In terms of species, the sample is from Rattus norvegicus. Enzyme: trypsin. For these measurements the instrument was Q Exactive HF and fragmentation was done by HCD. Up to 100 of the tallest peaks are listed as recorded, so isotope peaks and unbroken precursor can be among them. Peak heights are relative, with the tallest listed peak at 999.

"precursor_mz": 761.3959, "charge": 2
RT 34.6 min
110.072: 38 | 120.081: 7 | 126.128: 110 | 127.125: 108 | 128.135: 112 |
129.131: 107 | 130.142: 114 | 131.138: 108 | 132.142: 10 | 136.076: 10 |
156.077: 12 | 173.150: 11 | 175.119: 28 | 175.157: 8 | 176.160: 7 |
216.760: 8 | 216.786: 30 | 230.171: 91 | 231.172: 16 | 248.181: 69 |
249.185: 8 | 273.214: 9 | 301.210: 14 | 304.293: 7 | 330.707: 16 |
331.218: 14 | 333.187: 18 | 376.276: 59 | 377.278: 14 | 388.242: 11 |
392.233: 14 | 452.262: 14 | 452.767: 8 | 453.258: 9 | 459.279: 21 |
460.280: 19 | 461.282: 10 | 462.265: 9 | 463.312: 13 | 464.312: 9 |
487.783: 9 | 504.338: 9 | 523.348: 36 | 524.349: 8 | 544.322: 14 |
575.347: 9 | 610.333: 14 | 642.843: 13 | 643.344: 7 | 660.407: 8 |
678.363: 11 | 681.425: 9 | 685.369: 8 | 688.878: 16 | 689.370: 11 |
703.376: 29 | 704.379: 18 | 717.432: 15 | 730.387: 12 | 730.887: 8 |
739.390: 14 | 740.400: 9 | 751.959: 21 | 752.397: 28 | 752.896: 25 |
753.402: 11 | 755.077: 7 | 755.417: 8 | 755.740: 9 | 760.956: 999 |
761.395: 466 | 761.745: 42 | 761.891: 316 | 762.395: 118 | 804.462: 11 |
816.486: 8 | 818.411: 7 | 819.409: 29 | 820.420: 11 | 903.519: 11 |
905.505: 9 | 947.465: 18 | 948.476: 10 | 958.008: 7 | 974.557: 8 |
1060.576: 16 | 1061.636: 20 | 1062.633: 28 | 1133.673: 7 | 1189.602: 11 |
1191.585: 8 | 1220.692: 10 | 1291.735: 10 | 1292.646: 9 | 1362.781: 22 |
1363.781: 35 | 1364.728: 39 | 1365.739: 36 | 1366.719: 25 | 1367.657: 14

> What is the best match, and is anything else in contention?
  [TMT6plex]-TMLEDQLEGTR [confident, 99%]

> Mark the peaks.
y1 at 175.119; y3 at 333.187; y6 at 703.376; y7 at 818.411; y10 at 1191.585; b1 at 331.218; b2 at 462.265; b3 at 575.347; b5 at 819.409; b6 at 947.465; b7 at 1060.576; b8 at 1189.602; y6-H2O at 685.369; prec-H2O++ at 752.397; prec++ at 761.395; tag ion at 230.171; tag reporter at 126.128; tag reporter at 127.125; tag reporter at 128.135; tag reporter at 129.131; tag reporter at 130.142; tag reporter at 131.138; tag reporter M+1 at 132.142; tag ion M+1 at 231.172; y6 M+1 at 704.379; prec-H2O++ M+1 at 752.896; prec-H2O++ M+2 at 753.402; prec++ M+1 at 761.891; prec++ M+2 at 762.395; b5 M+1 at 820.420; b6 M+1 at 948.476